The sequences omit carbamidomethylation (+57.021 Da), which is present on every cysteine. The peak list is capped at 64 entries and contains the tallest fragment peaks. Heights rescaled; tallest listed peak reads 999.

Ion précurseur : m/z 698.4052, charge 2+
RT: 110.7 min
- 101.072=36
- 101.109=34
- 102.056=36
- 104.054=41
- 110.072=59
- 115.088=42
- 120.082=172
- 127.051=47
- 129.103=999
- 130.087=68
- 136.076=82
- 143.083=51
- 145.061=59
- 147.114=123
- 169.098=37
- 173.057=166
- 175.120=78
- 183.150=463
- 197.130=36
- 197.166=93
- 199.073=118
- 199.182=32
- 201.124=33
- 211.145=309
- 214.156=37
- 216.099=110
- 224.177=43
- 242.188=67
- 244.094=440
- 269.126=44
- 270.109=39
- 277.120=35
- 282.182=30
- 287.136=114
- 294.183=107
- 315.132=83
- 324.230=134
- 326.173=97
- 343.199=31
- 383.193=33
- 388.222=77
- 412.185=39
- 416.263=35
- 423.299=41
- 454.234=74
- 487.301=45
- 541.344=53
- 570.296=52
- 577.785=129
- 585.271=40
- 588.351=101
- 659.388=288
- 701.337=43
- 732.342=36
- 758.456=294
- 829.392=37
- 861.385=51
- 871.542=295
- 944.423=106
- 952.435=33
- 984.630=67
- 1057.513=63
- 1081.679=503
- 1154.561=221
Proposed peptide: N[+0.9840]GAAPILVATAVAAR, probability 0.98
Calculated monoisotopic mass: 1394.7882 Da; Mass error: +5.5 ppm; Bond coverage: 11 of 14; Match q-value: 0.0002; Protein: ATP-dependent RNA helicase DED1 (DED1, Q5A4E2); Precursor neutral mass: 1394.796 Da
Annotated peaks:
- a2, 145.061
- b2, 173.057
- y1, 175.120
- a3, 216.099
- b3, 244.094
- internal API, 282.182
- a4, 287.136
- b4, 315.132
- internal PIL, 324.230
- internal VATA, 343.199
- b5, 412.185
- y4, 416.263
- internal PILV, 423.299
- y5, 487.301
- y11^2+, 541.344
- y6, 588.351
- y7, 659.388
- y8, 758.456
- y9, 871.542
- y10, 984.630
- y11, 1081.679

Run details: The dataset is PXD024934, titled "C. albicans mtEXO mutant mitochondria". organism=Candida albicans. Sample details: material: isolated mitochondria; extract: FASP trypsin digest. Protease used: trypsin. Acquired on LTQ Orbitrap Elite with HCD.